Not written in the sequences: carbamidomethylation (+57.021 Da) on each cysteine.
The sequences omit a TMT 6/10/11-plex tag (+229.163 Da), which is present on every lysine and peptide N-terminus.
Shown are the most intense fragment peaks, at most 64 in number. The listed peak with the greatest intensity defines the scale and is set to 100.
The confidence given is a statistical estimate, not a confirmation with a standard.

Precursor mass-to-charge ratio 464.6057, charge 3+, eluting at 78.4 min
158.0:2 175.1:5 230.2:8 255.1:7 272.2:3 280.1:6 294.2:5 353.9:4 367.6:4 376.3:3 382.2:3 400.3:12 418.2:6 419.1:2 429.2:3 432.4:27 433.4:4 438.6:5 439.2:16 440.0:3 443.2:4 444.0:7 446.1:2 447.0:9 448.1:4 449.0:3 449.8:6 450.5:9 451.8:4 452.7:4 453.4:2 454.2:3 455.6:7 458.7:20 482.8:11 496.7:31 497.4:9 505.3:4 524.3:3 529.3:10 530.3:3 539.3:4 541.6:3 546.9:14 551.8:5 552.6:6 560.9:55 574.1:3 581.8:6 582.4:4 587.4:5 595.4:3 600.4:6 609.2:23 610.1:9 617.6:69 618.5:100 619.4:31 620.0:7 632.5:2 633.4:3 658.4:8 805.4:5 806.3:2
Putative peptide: KFEEQPR - secure
Modifications: only the fixed ones; Mass error: -1.6 ppm; Cleavages seen: 6 of 6; Protein match: Serum paraoxonase/lactonase 3 (Pon3, Q68FP2); Position in protein: 144-150; Taxon: Rattus norvegicus; Precursor neutral mass: 1390.795 Da; Peptide ends: one end was not made by the enzyme
Explained peaks: 560.9 [b(5) 2+], 496.7 [b(4) 2+], 432.4 [b(3) 2+], 609.2 [b(6) 2+], 458.7 [prec-H2O 3+], 400.3 [y(3)], 529.3 [y(4)], 658.4 [y(5)], 175.1 [y(1)], 587.4 [b(1)], 805.4 [y(6)], 272.2 [y(2)], 530.3 [y(4) 13C], 806.3 [y(6) 13C]

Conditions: This sample is of Rattus norvegicus origin. Liver homogenised, or plasma depleted of six abundant proteins; SDS denaturation, TCEP/iodoacetamide, acetone precipitation, trypsin/LysC digest, TMT labelling, high-pH reversed-phase fractionation into 8 fractions; nanoLC C18 75 cm, Orbitrap Fusion Lumos SPS-MS3. Sample details: strain: Han Wistar (RjHan:WI); time: 12 weeks on diet; diet: CDAA and CSAA animals mixed in one TMT plex. The digesting enzyme was trypsin. Instrument: Orbitrap Fusion Lumos (fragmentation by CID). MS2 resolution: low (0.5 m/z tolerance).